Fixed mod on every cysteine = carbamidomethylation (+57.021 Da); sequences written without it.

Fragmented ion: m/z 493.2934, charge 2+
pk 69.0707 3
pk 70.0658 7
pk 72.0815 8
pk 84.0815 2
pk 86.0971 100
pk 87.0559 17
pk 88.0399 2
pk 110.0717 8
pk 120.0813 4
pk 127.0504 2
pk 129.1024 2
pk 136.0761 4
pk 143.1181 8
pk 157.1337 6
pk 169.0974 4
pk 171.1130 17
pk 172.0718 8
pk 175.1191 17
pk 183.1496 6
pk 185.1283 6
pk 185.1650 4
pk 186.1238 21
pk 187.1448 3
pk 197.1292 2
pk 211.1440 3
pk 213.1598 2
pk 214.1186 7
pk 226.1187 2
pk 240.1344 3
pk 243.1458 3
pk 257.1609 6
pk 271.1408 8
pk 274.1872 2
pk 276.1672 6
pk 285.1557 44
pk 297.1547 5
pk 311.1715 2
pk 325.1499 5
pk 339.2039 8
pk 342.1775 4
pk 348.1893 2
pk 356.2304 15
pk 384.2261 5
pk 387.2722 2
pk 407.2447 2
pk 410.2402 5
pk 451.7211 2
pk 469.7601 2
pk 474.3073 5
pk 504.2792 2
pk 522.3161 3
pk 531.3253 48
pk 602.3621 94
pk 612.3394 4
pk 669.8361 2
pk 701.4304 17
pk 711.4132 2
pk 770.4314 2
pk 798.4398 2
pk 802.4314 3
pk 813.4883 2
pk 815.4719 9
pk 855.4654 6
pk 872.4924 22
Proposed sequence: IGNVAGSLVR
Chance of being right: 99%
Could also be: none
Mods: none | Elemental formula: C42H76N14O13 | Intensity explained: 79% | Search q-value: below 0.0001 | Source protein: Translation initiation factor IF-2 (infB, Q0RDS4) | Residues: 941-950 | Taxon: Frankia alni | Residues the ladder does not order: none
Marked peaks:
pk 69.0707 3 none
pk 70.0658 7 none
pk 72.0815 8 imm V
pk 84.0815 2 none
pk 86.0971 100 imm L/I
pk 87.0559 17 imm N
pk 88.0399 2 none
pk 110.0717 8 none
pk 120.0813 4 none
pk 127.0504 2 none
pk 129.1024 2 none
pk 136.0761 4 none
pk 143.1181 8 a_2
pk 157.1337 6 none
pk 169.0974 4 none
pk 171.1130 17 b_2
pk 172.0718 8 int(GN)
pk 175.1191 17 y_1
pk 183.1496 6 none
pk 185.1283 6 none
pk 185.1650 4 int(LV-CO)
pk 186.1238 21 int(NV-CO)
pk 187.1448 3 none
pk 197.1292 2 none
pk 211.1440 3 none
pk 213.1598 2 int(LV)
pk 214.1186 7 int(NV)
pk 226.1187 2 none
pk 240.1344 3 none
pk 243.1458 3 none
pk 257.1609 6 a_3
pk 271.1408 8 int(GNV)
pk 274.1872 2 y_2
pk 276.1672 6 none
pk 285.1557 44 b_3
pk 297.1547 5 none
pk 311.1715 2 none
pk 325.1499 5 none
pk 339.2039 8 none
pk 342.1775 4 int(GNVA)
pk 348.1893 2 none
pk 356.2304 15 a_4
pk 384.2261 5 b_4
pk 387.2722 2 y_3
pk 407.2447 2 none
pk 410.2402 5 none
pk 451.7211 2 none
pk 469.7601 2 none
pk 474.3073 5 y_4
pk 504.2792 2 none
pk 522.3161 3 none
pk 531.3253 48 y_5
pk 602.3621 94 y_6
pk 612.3394 4 none
pk 669.8361 2 none
pk 701.4304 17 y_7
pk 711.4132 2 none
pk 770.4314 2 none
pk 798.4398 2 y_8-NH3
pk 802.4314 3 none
pk 813.4883 2 none
pk 815.4719 9 y_8
pk 855.4654 6 y_9-NH3
pk 872.4924 22 y_9

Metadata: Organism of origin: Frankia alni ACN14a. Sample conditions: strain: ACN14a. The protein sample was treated with trypsin for digestion. Run on Q Exactive.